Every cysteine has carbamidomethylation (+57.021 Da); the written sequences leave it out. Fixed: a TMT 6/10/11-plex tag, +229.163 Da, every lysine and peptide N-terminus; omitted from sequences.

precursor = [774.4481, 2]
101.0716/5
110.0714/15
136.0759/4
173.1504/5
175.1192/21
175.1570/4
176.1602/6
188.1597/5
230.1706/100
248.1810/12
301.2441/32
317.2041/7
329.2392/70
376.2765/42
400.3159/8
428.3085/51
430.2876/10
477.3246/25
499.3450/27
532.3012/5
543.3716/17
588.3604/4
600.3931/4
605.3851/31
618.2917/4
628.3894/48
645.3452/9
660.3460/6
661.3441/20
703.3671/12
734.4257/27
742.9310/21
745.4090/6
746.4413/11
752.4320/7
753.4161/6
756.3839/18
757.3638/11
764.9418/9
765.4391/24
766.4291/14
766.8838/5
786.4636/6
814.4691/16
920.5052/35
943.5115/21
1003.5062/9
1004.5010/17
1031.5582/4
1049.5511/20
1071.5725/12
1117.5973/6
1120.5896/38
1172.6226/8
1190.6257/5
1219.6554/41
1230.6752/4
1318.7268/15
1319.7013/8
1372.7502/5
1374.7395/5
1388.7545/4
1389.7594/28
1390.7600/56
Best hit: VVAEWEQTK
Estimated confidence: confident
Mods: only the fixed ones
Formula: C65[13C]8H116N14[15N]2O20
Calculated mass: 1546.8761 Da
Error: +3.6 ppm
Bonds covered: 8 of 8
Measured neutral mass: 1546.882 Da
Residues whose order the peaks leave open: none
Matched peaks:
- 230.17: intact tag
- 329.24: b1
- 428.31: b2
- 628.39: b4
- 376.28: y1
- 1219.66: y8
- 1120.59: y7
- 920.51: y5
- 301.24: a1
- 605.39: y3
- 499.35: b3
- 734.43: y4
- 477.32: y2
- 765.44: prec-H2O++
- 943.51: b6
- 1049.55: y6
- 814.47: b5
- 1071.57: b7
- 1172.62: b8
- 400.32: a2
- 101.07: immonium Q
- 600.39: a4
- 588.36: y3-NH3

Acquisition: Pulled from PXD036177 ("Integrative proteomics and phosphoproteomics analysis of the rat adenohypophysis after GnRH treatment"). Sample source (organism): Rattus norvegicus. The sample: material: adenohypophysis; multiplexed conditions: negative control and GnRH (gonadorelin) treated. Proteins were digested with trypsin. The instrument in this experiment was Q Exactive HF; ions were fragmented by HCD.